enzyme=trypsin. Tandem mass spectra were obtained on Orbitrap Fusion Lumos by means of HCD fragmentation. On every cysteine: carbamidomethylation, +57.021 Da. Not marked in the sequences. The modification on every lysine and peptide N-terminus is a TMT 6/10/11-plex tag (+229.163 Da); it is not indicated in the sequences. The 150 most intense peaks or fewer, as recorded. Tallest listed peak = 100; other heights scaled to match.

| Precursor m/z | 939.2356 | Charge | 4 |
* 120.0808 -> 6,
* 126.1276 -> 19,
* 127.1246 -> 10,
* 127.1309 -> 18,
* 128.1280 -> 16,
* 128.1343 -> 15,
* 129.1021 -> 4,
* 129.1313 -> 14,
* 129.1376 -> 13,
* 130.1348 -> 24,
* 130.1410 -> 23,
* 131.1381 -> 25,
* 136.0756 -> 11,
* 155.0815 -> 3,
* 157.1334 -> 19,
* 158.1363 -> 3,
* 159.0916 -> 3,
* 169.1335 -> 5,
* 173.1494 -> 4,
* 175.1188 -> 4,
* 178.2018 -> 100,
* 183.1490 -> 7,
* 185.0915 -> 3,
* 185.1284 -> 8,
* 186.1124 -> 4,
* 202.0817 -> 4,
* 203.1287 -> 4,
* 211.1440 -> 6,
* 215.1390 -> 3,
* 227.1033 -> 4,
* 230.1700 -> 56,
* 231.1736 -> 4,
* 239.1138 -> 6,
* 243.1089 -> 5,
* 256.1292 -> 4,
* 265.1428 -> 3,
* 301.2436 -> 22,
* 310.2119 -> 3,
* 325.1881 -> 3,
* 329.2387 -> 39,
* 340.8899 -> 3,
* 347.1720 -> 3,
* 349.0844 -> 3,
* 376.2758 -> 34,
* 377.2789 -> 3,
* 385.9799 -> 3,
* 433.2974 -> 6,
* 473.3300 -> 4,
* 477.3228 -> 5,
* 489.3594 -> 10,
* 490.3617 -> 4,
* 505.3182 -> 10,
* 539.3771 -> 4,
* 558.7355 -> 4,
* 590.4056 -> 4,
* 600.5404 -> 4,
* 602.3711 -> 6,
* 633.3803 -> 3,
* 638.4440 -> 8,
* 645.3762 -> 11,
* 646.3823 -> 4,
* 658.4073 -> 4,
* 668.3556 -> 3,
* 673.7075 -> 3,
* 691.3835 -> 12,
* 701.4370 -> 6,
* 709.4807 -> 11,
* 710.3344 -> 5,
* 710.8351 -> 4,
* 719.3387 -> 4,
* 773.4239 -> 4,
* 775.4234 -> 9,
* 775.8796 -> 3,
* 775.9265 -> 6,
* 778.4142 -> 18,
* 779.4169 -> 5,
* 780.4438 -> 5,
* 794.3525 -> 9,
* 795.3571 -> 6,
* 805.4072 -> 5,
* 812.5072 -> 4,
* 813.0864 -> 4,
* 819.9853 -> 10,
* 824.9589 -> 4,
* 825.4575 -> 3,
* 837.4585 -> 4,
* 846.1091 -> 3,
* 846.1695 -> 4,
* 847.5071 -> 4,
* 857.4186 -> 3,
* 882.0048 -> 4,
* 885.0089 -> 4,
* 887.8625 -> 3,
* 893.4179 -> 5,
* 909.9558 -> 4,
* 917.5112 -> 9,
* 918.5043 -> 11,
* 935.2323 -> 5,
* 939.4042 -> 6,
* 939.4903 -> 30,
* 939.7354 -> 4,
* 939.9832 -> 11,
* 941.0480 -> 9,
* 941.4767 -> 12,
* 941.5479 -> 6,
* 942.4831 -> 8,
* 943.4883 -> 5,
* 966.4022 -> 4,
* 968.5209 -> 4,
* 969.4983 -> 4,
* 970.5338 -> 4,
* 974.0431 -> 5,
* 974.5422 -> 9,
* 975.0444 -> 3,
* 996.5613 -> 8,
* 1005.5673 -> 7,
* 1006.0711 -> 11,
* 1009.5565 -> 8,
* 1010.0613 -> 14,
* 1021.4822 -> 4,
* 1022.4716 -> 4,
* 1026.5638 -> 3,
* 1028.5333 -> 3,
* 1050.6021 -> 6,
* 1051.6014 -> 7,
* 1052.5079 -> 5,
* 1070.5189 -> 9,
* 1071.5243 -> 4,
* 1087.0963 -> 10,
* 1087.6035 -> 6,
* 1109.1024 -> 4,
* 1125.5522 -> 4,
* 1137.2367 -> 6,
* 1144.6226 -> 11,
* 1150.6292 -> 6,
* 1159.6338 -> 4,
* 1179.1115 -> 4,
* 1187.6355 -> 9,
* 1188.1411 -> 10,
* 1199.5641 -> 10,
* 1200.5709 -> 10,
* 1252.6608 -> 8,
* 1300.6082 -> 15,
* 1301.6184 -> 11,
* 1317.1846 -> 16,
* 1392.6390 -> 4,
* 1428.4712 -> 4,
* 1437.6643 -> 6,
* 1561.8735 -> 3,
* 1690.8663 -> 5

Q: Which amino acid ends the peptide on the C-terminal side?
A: K = lysine.

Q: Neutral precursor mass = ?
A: That works out to 3752.913 Da: (m/z − 1.00728) × 4.

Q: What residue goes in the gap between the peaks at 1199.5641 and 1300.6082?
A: A residue mass of 101.0477, that of threonine (T), matches the observed gap of 101.0441.

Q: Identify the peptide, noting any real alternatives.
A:
- VPLVAPEDLRDDVIANAPTTHTEEYSGEEK	99%

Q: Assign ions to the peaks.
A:
126.1276 → tag reporter
127.1246 → tag reporter
127.1309 → tag reporter
128.1280 → tag reporter
128.1343 → tag reporter
129.1313 → tag reporter
129.1376 → tag reporter
130.1348 → tag reporter
130.1410 → tag reporter
131.1381 → tag reporter
136.0756 → imm. Y
230.1700 → cleaved tag
231.1736 → cleaved tag isotope
301.2436 → a1
310.2119 → internal PLV
329.2387 → b1
376.2758 → y1
377.2789 → y1 isotope
505.3182 → y2
539.3771 → b3
638.4440 → b4
691.3835 → y4
709.4807 → b5
710.3344 → y10-H2O++
710.8351 → y10-H2O++ isotope
719.3387 → y10++
775.4234 → b12++
775.9265 → b12++ isotope
778.4142 → y5
779.4169 → y5 isotope
824.9589 → b13++
825.4575 → b13++ isotope
941.4767 → y6
942.4831 → y6 isotope
943.4883 → y6 2nd isotope
974.0431 → b16++
974.5422 → b16++ isotope
975.0444 → b16++ 2nd isotope
1009.5565 → b17++
1010.0613 → b17++ isotope
1050.6021 → b8
1051.6014 → b8 isotope
1052.5079 → y7-H2O
1070.5189 → y7
1071.5243 → y7 isotope
1150.6292 → b20-NH3++
1199.5641 → y8
1200.5709 → y8 isotope
1300.6082 → y9
1301.6184 → y9 isotope
1437.6643 → y10
Probably co-isolated: NYDGDVQSDSVAQGYGSLGM[Oxidation]M[Oxidation]TSVLICPDGK (4+), giving y2 433.2974, y4 645.3762, b5 794.3525, y5 805.4072, b6 893.4179, b7 1021.4822